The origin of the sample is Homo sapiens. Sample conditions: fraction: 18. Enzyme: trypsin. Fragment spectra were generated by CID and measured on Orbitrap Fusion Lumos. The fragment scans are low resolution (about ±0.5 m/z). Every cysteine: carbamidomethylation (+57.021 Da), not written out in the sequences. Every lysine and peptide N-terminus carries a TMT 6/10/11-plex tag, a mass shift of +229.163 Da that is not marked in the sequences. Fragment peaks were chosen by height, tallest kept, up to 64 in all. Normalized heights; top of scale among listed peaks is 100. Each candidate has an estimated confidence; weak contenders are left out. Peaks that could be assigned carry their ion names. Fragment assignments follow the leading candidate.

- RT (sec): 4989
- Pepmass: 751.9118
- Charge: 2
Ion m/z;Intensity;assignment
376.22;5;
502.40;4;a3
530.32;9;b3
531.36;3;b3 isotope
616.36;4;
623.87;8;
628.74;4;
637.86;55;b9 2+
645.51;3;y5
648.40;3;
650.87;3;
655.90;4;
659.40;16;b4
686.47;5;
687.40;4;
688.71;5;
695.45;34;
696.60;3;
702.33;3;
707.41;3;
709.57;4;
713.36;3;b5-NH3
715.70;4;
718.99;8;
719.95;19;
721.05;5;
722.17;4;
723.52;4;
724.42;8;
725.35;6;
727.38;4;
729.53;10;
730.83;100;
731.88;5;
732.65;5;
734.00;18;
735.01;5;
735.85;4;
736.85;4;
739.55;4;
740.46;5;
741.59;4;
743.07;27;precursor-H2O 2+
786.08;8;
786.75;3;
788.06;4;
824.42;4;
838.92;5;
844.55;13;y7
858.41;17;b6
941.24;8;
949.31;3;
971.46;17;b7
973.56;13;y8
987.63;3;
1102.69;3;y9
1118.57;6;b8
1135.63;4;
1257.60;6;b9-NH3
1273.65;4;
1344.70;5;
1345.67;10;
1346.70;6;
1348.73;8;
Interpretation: GNEEAQIFRPL
How sure: 99%
Modified residues: only the fixed ones; Molecular formula: C64[13C]4H108N17[15N]O20; Error: -0.1 ppm; Explained intensity: 33%; Backbone bonds with an ion: 7 of 10; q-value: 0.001; Cleavage: one end was not made by the enzyme; Order not shown by the fragments: G1-N2, A5-Q6, P10-L11